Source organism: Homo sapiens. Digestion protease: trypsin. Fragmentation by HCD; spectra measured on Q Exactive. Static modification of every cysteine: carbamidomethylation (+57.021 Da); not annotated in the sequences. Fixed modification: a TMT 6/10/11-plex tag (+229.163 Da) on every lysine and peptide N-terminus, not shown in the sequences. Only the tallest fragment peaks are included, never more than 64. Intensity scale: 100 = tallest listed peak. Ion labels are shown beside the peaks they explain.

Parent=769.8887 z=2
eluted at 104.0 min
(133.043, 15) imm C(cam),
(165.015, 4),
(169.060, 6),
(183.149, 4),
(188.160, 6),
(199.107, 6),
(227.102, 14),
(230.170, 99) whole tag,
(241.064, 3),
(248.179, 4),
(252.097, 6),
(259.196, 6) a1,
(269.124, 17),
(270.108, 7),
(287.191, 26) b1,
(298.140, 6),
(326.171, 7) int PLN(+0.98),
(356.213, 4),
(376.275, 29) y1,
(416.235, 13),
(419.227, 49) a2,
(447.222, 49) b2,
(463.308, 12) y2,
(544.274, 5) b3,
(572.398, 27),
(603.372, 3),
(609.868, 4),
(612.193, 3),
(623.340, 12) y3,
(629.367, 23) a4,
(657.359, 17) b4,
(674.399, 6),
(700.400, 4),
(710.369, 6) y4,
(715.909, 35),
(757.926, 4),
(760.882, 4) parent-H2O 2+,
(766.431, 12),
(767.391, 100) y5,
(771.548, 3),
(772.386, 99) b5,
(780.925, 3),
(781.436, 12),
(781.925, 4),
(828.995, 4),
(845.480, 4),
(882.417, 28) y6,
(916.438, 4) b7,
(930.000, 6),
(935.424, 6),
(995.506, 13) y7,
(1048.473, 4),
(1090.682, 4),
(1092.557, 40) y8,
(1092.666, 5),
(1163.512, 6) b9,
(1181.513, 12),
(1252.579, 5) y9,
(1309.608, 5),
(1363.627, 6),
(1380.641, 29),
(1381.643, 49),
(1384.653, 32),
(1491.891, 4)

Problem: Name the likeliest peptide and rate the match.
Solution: GCPLN(+0.98)GSCSK
Confidence: near certain